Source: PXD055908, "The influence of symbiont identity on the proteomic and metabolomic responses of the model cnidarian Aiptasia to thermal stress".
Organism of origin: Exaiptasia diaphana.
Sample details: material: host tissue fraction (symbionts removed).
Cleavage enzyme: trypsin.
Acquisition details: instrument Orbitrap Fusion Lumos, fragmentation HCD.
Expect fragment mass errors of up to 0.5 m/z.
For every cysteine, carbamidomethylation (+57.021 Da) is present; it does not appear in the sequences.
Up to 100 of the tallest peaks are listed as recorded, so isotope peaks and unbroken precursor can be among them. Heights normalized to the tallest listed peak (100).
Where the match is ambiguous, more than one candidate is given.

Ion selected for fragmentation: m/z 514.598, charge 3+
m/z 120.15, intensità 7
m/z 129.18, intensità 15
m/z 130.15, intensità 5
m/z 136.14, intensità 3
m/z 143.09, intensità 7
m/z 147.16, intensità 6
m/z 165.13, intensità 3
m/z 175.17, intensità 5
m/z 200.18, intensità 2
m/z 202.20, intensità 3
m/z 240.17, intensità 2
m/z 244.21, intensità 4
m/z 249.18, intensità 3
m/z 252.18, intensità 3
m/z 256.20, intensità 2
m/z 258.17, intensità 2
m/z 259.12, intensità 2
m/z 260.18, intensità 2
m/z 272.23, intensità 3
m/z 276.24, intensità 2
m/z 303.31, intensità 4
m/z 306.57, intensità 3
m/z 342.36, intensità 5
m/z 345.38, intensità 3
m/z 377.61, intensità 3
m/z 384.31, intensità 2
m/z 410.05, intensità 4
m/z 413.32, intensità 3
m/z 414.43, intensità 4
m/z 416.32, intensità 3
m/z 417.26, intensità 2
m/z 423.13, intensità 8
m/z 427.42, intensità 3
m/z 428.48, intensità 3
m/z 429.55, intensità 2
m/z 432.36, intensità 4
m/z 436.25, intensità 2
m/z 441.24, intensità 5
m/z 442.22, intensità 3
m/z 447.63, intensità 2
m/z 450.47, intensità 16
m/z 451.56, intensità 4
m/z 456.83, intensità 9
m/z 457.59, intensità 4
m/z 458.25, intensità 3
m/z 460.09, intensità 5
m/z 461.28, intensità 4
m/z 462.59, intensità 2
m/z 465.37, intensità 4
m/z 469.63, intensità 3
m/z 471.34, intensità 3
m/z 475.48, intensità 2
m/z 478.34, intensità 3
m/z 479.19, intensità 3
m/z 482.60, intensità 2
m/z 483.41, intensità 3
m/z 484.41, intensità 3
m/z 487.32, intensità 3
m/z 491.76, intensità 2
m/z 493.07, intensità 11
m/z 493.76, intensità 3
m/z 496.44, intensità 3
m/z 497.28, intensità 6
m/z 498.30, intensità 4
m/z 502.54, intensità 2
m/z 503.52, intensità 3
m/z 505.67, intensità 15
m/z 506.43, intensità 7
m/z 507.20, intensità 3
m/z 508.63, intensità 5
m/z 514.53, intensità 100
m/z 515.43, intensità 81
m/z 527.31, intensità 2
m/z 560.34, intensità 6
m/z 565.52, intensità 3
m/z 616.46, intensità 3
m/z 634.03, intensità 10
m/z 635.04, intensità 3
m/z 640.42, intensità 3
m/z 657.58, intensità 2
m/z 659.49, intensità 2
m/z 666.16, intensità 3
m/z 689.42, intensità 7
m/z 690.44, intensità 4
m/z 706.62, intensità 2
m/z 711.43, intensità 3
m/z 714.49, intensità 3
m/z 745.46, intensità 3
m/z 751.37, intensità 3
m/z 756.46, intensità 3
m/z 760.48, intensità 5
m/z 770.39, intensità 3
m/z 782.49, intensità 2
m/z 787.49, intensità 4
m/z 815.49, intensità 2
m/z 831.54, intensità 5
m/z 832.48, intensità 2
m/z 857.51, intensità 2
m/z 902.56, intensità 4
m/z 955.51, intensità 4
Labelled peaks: 175.17 -> y1 | 303.31 -> y2 | 432.36 -> y3 | 560.34 -> y4 | 689.42 -> y5 | 760.48 -> y6 | 831.54 -> y7 | 416.32 -> y7++ | 902.56 -> y8 | 565.52 -> y10++ | 634.03 -> y11++ | 423.13 -> y11+++ | 276.24 -> b2 | 413.32 -> b3 | 527.31 -> b4 | 640.42 -> b5 | 711.43 -> b6 | 782.49 -> b7 | 427.42 -> b8++ | 491.76 -> b9++ | 456.83 -> b12+++ | 258.17 -> b2-H2O | 120.15 -> F immonium | 690.44 -> y5 iso1 | 832.48 -> y7 iso1
Sequence: FQHNLAAAEQEKR
Match confidence: 99%
Modifications: none; Calculated monoisotopic mass: 1540.7746 Da; Intensity explained: 19%; Cleavages seen: 11 of 12; Source protein: Rootletin-like coiled-coil domain-containing protein (A0A913X998); Location: 1904-1916; Organism: Exaiptasia diaphana; Precursor neutral mass: 1540.772 Da; Residues the ladder does not order: F1-Q2